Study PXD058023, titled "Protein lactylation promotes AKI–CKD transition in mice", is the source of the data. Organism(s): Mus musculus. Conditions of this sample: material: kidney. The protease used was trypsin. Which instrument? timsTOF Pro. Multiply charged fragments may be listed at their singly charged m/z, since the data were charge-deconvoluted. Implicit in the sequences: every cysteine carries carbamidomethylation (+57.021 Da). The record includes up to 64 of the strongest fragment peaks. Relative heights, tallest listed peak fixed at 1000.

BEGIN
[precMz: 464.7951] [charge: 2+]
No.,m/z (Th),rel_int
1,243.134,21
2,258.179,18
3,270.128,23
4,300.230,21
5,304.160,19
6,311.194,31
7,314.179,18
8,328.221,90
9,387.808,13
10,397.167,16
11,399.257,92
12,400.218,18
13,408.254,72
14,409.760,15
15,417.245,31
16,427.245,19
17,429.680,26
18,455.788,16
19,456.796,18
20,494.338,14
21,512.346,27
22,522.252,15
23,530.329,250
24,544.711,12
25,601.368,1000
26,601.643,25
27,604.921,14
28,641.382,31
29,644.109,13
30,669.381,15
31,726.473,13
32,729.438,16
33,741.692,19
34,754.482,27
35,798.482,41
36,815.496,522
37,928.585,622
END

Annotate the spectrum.
y2: 304.160
y3: 417.245
y4: 530.329
y5: 601.368
y6: 815.496
y6^2: 408.254
b2: 328.221
b3: 399.257
b4: 512.346
b6: 754.482
y3-NH3: 400.218
y6-NH3: 798.482
b2-NH3: 311.194
b4-H2O: 494.338
a2: 300.230
a6: 726.473
precursor-H2O^2: 455.788
precursor: 928.585
int. LE: 243.134

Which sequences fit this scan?
IK(hib)ALLER
Match confidence: good
Close rivals: none in contention

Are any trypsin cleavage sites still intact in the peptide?
Zero.

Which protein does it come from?
Heterogeneous nuclear ribonucleoprotein Q (Syncrip, Q7TMK9), residues 124 to 130; number of other genes with the same peptide: 1.